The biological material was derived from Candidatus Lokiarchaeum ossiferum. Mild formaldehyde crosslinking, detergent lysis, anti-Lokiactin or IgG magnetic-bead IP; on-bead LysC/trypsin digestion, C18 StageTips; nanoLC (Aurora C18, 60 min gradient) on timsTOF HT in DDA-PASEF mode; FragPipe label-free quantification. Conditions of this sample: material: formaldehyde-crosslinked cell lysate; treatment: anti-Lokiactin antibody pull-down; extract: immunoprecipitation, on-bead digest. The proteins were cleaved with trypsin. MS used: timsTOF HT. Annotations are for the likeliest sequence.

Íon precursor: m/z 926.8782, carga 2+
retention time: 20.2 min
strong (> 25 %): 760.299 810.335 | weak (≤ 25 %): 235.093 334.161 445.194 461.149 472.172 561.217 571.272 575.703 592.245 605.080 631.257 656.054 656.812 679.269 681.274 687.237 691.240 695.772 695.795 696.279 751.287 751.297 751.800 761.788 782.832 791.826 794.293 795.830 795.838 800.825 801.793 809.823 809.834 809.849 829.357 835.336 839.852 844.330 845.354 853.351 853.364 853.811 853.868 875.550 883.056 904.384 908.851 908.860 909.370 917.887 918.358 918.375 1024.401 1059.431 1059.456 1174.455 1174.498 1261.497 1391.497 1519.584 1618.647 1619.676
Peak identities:
760.299: b13++
800.825: b14-H2O++
853.351: b15++
751.800: b13-NH3++
829.357: b7
809.834: b14++
917.887: precursor-H2O++
794.293: y7
751.297: b13-H2O++
1024.401: y9
461.149: internal-EDSE
571.272: b5
235.093: y2
844.330: b15-H2O++
679.269: y6
1261.497: b11
918.358: precursor-NH3++
696.279: b12++ iso1
1519.584: b13
1174.455: b10
445.194: y4-H2O
631.257: b11++
592.245: y5
695.772: b12++
334.161: y3
1059.456: b9
1618.647: b14
Candidate peptides: {"KPSEEEETEDSEEVSE": "very high, 99%"}
Modifications: none; Calculated monoisotopic mass: 1851.7382 Da; Explained intensity: 57%; Bonds covered: 9 of 15; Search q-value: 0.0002; Protein: Large ribosomal subunit protein eL32 (NEF87_003551, A0ABY6HXH2); Position in protein: 175-190; Residues the ladder does not order: K1-E5, T8-E9